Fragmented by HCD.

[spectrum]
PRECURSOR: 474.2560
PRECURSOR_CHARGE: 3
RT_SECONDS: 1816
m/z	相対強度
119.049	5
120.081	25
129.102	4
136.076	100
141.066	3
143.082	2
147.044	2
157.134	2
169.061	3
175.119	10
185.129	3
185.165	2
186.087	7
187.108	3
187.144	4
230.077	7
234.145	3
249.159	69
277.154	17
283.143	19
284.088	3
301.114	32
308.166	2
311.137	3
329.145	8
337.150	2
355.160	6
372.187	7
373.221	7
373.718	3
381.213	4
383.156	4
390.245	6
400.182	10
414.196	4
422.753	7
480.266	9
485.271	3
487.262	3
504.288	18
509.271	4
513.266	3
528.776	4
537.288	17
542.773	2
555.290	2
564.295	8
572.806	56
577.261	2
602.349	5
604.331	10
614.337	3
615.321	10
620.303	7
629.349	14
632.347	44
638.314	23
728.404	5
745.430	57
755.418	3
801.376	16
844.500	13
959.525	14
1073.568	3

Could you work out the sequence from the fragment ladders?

The neutral mass is 1419.746 Da for the 3+ precursor at m/z 474.2560.

y ions in order from the C-terminus, measured from water plus a proton (19.018):
y1 175.119: +156.101 = R
y3 390.245: +215.126 = tentatively K + S, order unknown
y4 504.288: +114.043 = N
y5 632.347: +128.059 = Q
y6 745.430: +113.083 = L/I
y7 844.500: +99.070 = V
y8 959.525: +115.025 = D
y9 1073.568: +114.043 = N
MH+ minus the last y ion: 347.19 = a gap that this step does not resolve

The b series is read from the N-terminus and starts from a proton (1.007):
b2 277.154: +276.147 = tentatively L/I + Y, order unknown
b? 577.261: +300.107 = tentatively H + Y, or N + W, order unknown

Between the cleavages of b 277.154 and y 1073.568, by the precursor mass: 71.04 = A

Partial sequence: {276.147}ANDVLQN{215.126}R. Each L may be isoleucine.

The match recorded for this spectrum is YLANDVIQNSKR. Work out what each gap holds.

276.147 = YL (calculated 276.147)
215.126 = SK (calculated 215.127)
Total: 1419.747 Da calculated, 1419.746 Da from the precursor.

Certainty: 0.99
Annotated peaks:
136.076,imm. Y
249.159,a2
745.430,y6
572.806,y10^2+
632.347,y5
301.114,int. AND
504.288,y4
537.288,y9^2+
277.154,b2
959.525,y8
629.349,y11^2+
844.500,y7
400.182,int. ANDV
615.321,y5-NH3
175.119,y1
480.266,y8^2+
564.295,y10-NH3^2+
329.145,int. NDV
186.087,int. AN
422.753,y7^2+
230.077,int. ND
373.221,y6^2+
390.245,y3
728.404,y6-NH3
528.776,y9-NH3^2+
414.196,int. LAND
1073.568,y9
487.262,y4-NH3
185.129,int. LA
614.337,y5-H2O
157.134,int. LA-CO
577.261,b5
308.166,y5-NH3^2+